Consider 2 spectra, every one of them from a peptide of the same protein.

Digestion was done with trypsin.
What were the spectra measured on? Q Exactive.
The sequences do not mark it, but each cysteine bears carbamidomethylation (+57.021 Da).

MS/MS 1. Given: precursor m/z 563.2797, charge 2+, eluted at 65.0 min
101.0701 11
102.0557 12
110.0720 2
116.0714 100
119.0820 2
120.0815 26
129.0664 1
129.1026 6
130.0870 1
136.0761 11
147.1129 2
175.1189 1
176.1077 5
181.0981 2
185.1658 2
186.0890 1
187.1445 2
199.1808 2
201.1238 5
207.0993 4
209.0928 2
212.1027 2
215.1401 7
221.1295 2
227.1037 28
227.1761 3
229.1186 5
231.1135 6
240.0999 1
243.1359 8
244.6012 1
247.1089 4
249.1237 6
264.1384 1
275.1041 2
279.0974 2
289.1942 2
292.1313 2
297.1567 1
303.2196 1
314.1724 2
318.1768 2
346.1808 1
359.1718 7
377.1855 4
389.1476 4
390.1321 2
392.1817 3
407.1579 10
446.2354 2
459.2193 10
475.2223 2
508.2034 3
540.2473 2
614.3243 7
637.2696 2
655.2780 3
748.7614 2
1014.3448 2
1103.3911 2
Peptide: FTQYDILEP 95%
Assigned peaks:
101.0701  immonium Q
102.0557  immonium E
116.0714  y(1)
120.0815  immonium F
136.0761  immonium Y
199.1808  internal IL-CO
201.1238  internal DI-CO
215.1401  internal LE-CO
221.1295  a(2)
227.1037  y(2)-H2O
227.1761  internal IL
229.1186  internal DI
231.1135  b(2)-H2O
243.1359  internal LE
249.1237  b(2)
264.1384  internal QY-CO
279.0974  internal YD
292.1313  internal QY
359.1718  b(3)-H2O
377.1855  b(3)
392.1817  internal YDI
407.1579  internal QYD
508.2034  internal TQYD
540.2473  b(4)
637.2696  b(5)-H2O
655.2780  b(5)

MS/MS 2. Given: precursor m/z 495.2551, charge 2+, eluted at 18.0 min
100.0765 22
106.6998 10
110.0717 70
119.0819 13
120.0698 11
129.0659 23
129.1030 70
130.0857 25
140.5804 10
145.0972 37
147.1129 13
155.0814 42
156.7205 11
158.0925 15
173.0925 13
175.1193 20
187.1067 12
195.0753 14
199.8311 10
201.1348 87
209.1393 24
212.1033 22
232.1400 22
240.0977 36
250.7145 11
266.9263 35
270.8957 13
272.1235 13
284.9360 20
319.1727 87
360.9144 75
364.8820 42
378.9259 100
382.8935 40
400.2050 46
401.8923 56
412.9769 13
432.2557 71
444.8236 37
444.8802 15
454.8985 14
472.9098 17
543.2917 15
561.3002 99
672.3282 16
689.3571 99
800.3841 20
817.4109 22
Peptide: ATQQELSGR 99%
Assigned peaks:
145.0972  a(2)
155.0814  b(2)-H2O
158.0925  y(1)-NH3
173.0925  b(2)
175.1193  y(1)
232.1400  y(2)
319.1727  y(3)
400.2050  y(7)-H2O^2+
432.2557  y(4)
543.2917  y(5)-H2O
561.3002  y(5)
672.3282  y(6)-NH3
689.3571  y(6)
800.3841  y(7)-NH3
817.4109  y(7)

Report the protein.
Flagellar protein FliL (fliL, Q56333, Treponema phagedenis).

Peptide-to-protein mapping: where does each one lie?
ATQQELSGR (115-123), FTQYDILEP (172-180).

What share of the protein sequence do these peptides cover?
Coverage = 18/180 residues = 10%.